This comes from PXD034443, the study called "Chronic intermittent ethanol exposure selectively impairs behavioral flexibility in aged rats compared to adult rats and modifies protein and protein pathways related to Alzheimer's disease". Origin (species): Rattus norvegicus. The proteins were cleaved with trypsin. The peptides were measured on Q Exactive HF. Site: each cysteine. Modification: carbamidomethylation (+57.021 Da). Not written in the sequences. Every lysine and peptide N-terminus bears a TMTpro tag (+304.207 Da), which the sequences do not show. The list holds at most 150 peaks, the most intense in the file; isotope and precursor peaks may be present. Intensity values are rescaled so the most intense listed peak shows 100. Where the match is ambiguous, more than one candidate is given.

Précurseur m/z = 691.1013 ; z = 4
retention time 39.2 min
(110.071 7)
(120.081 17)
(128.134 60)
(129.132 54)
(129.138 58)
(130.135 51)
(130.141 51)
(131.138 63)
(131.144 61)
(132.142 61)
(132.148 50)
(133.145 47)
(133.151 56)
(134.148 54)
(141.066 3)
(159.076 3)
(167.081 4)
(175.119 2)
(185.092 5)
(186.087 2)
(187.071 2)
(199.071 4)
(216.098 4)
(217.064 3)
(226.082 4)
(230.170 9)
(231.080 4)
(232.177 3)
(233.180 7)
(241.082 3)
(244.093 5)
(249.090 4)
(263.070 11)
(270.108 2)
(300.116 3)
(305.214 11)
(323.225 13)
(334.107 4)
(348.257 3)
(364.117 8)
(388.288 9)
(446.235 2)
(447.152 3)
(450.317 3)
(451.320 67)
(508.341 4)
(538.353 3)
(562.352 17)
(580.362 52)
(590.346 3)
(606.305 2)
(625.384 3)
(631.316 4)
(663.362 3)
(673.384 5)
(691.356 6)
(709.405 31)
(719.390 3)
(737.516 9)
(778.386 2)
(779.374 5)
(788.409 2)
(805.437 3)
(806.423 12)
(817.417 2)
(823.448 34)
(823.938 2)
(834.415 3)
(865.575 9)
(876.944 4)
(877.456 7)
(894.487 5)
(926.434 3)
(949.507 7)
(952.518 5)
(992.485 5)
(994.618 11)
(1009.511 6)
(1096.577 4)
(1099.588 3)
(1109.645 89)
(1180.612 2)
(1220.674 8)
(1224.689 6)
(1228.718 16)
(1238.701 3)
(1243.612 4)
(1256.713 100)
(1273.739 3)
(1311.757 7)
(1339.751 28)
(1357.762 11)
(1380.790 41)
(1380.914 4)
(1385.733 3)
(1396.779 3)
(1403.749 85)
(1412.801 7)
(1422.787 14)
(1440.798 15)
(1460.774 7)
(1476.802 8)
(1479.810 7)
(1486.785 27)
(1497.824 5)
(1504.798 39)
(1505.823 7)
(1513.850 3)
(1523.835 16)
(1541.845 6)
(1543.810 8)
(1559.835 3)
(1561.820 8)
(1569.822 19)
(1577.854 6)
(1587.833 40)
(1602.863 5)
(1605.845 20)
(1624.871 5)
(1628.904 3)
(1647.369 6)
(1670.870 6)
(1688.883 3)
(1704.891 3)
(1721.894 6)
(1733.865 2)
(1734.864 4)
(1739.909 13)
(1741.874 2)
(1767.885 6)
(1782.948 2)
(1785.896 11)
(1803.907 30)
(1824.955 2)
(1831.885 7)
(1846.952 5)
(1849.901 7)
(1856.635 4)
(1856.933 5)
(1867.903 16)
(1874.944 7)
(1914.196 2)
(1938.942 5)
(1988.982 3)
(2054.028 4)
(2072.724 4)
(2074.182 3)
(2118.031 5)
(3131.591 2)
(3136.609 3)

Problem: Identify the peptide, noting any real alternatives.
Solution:
* KQEDFM(+15.99)TTM(+15.99)DANEEK, probability 0.99

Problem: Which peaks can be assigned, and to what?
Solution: 1256.713 b5, 1109.645 b4, 1403.749 b6, 451.320 y1, 131.138 tag reporter, 132.142 tag reporter, 131.144 tag reporter, 128.134 tag reporter, 129.138 tag reporter, 133.151 tag reporter, 129.132 tag reporter, 134.148 tag reporter, 580.362 y2, 130.135 tag reporter, 130.141 tag reporter, 132.148 tag reporter, 133.145 tag reporter, 1587.833 b8-H2O, 1504.798 b7, 823.448 y4, 709.405 y3, 1803.907 b10-CH4SO, 1339.751 b6-CH4SO, 1486.785 b7-H2O, 1605.845 b8, 120.081 immonium F, 562.352 y2-H2O, 1228.718 a5, 1867.903 b10, 1440.798 b7-CH4SO, 806.423 y4-NH3, 305.214 tag ion, 263.070 int M(+15.99)D, 994.618 b3, 865.575 b2, 737.516 b1, 364.117 int TM(+15.99)D, 1476.802 a7, 1874.944 b11-CH4SO, 877.456 y5-NH3, 1849.901 b10-H2O, 1009.511 y6, 1577.854 a8, 1541.845 b8-CH4SO, 894.487 y5, 992.485 y6-NH3, 1938.942 b11, 244.093 int NE, 2118.031 b13-CH4SO, 334.107 int M(+15.99)DA, 1734.864 b9-H2O, 249.090 int M(+15.99)T, 226.082 int NE-H2O, 216.098 int NE-CO, 231.080 int M(+15.99)T-H2O, 876.944 b9²⁺, 1385.733 b6-H2O, 1688.883 b9-CH4SO, 159.076 int DA-CO, 1238.701 b5-H2O, 1988.982 b12-CH4SO, 805.437 y4-H2O, 186.087 int AN, 187.071 int DA

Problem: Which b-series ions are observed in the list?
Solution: b1, b2, b3, b4, b5, b6, b7, b8, b9, b10 and b11.

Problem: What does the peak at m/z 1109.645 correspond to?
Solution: For m/z 1109.645, the assignment is b4: the first 4 residues (KQED), charge 1+.

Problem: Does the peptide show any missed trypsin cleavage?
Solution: Yes, 1; the enzyme did not cut after K1.

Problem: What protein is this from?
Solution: Spectrin beta chain (Sptbn1, A6JQC5), residues 1210 to 1224.